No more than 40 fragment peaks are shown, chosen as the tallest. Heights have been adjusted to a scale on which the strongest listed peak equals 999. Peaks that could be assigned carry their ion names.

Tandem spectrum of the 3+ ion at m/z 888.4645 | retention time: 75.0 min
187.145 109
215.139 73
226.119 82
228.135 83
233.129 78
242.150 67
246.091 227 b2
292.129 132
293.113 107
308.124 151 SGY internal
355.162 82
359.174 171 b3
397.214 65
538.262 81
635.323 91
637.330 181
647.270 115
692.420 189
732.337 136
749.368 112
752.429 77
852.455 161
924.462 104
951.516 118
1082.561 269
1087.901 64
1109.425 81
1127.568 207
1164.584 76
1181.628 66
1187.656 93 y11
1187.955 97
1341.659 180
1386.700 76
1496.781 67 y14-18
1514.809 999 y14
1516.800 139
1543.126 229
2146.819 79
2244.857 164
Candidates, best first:
1. MNLAWLSGYLPTENEAALLETAKK - 0.60

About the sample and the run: Sample details: organism: Treponema phagedenis; material: cell pellet. Digestion: trypsin. Instrument used: Q Exactive.